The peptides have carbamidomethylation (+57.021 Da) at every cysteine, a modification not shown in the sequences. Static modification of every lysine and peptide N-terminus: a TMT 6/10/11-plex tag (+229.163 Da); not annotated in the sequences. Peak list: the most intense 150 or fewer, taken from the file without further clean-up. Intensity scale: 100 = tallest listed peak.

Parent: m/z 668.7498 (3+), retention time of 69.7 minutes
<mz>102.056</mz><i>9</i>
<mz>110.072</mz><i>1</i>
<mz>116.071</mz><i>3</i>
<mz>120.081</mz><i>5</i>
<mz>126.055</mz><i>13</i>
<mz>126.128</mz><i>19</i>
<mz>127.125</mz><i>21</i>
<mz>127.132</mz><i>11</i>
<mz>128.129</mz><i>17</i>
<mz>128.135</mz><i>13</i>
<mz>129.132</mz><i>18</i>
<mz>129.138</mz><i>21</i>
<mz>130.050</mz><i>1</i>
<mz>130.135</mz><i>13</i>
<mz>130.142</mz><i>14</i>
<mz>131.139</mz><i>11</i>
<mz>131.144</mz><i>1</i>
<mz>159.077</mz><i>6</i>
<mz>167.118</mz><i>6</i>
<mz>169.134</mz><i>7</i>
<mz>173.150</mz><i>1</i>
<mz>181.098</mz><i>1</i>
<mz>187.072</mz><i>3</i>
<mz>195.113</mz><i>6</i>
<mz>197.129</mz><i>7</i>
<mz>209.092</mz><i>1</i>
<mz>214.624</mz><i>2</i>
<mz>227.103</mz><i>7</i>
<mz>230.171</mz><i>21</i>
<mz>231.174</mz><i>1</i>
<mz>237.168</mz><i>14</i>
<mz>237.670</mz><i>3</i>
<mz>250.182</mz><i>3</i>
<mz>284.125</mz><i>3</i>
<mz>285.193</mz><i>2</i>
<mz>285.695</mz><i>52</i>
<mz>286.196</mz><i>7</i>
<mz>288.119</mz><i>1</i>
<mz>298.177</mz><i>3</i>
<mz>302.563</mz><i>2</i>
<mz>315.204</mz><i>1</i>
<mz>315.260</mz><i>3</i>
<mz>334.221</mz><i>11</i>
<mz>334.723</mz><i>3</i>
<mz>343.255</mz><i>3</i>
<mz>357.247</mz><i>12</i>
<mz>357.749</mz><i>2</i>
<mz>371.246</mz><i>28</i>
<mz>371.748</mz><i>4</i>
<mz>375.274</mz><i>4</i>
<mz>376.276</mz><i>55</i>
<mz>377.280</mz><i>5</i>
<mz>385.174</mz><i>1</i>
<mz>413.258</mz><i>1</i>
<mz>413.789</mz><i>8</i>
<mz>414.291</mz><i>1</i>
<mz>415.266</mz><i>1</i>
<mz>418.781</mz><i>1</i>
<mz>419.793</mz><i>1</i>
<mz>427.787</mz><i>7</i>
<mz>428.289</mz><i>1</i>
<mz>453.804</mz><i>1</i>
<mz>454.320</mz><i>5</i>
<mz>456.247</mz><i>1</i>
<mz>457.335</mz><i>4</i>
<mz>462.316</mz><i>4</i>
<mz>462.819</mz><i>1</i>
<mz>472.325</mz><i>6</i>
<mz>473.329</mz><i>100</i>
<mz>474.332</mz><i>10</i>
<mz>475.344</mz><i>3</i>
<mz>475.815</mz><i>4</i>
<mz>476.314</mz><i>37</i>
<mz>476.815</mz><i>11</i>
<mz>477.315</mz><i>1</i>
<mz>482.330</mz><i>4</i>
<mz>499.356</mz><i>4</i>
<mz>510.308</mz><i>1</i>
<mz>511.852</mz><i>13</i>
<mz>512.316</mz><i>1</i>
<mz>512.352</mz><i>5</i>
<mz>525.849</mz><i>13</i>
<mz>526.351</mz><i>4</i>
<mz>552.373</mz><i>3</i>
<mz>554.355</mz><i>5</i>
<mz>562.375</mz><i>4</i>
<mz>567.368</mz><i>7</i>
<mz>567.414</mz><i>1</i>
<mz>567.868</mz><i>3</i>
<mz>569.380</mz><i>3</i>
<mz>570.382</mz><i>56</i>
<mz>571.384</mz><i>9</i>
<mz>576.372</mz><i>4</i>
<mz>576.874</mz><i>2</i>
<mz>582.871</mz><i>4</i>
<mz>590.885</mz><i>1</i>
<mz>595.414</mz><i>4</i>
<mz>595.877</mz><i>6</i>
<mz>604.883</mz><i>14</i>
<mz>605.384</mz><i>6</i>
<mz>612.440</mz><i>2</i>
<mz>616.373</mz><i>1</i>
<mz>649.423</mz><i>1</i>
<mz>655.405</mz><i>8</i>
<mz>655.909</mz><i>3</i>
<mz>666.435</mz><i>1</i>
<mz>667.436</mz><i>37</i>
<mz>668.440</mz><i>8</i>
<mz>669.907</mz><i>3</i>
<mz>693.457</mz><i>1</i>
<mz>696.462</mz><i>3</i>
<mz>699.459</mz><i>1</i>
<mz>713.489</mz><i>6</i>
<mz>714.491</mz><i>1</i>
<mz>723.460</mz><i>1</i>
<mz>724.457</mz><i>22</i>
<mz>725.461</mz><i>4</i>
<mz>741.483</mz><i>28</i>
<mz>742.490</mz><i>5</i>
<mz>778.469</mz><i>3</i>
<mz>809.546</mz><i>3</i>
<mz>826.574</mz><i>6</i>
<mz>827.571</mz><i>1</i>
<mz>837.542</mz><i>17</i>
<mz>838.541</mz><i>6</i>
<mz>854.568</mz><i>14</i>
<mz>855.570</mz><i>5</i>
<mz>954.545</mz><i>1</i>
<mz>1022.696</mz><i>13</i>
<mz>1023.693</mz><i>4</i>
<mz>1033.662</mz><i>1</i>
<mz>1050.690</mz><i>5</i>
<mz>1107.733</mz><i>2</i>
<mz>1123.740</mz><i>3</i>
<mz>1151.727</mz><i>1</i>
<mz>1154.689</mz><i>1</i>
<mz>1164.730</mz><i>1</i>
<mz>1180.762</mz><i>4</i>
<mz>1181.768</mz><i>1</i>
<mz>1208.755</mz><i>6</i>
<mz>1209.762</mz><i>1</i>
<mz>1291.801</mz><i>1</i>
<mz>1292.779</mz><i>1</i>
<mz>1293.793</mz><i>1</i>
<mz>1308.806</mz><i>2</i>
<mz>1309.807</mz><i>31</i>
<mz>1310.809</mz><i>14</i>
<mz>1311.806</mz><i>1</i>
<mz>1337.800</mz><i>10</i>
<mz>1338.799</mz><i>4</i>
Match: LRLEIPVTGEPPPK
Confidence: 0.99
Formula: C87[13C]8H160N20[15N]2O24 | Calculated monoisotopic mass: 2003.2185 Da | Error: +4.5 ppm | Matched intensity: 82% | Bonds covered: 13 of 13 | Protein's organism: Mus musculus | Observed mass: 2003.228 Da | Residues the ladder does not order: none
What each peak is:
376.276,y1
473.329,y2
237.168,y2 2+
570.382,y3
285.695,y3 2+
334.221,y4 2+
954.545,y7
343.255,b1
499.356,b2
250.182,b2 2+
612.440,b3
741.483,b4
371.246,b4 2+
854.568,b5
427.787,b5 2+
476.314,b6 2+
1050.690,b7
525.849,b7 2+
1151.727,b8
576.372,b8 2+
1208.755,b9
604.883,b9 2+
1337.800,b10
552.373,y3-H2O
649.423,y4-H2O
778.469,y5-H2O
482.330,b2-NH3
595.414,b3-NH3
724.457,b4-NH3
837.542,b5-NH3
418.781,b5-H2O 2+
1033.662,b7-NH3
567.368,b8-H2O 2+
595.877,b9-H2O 2+
315.260,a1
713.489,a4
826.574,a5
1022.696,a7
1123.740,a8
1180.762,a9
1309.807,a10
159.077,internal-TG
167.118,internal-PP-CO
169.134,internal-PV-CO
187.072,internal-GE
195.113,internal-PP
197.129,internal-PV
209.092,internal-EP-H2O
227.103,internal-EP
284.125,internal-GEP
288.119,internal-TGE
298.177,internal-PVT
385.174,internal-TGEP
512.316,internal-RLEI
102.056,E immonium
230.171,tag ion
126.128,reporter ion
127.125,reporter ion
127.132,reporter ion
128.129,reporter ion
128.135,reporter ion
129.132,reporter ion
129.138,reporter ion
130.135,reporter ion
130.142,reporter ion
131.139,reporter ion
131.144,reporter ion
231.174,tag ion isotope
237.670,y2 2+ isotope
286.196,y3 2+ isotope
334.723,y4 2+ isotope
371.748,b4 2+ isotope
377.280,y1 isotope
428.289,b5 2+ isotope
474.332,y2 isotope
476.815,b6 2+ isotope
477.315,b6 2+ 2nd isotope
526.351,b7 2+ isotope
567.868,b8-H2O 2+ isotope
571.384,y3 isotope
576.874,b8 2+ isotope
605.384,b9 2+ isotope
714.491,a4 isotope
725.461,b4-NH3 isotope
742.490,b4 isotope
827.571,a5 isotope
838.541,b5-NH3 isotope
855.570,b5 isotope
1023.693,a7 isotope
1181.768,a9 isotope
1209.762,b9 isotope
1310.809,a10 isotope
1311.806,a10 2nd isotope
1338.799,b10 isotope

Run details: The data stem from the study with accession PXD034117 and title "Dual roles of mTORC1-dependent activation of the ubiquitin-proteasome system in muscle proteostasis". Material from Mus musculus was analysed. Experimental condition: material: skeletal muscle. Protease for the digest: trypsin. Spectra from Q Exactive HF.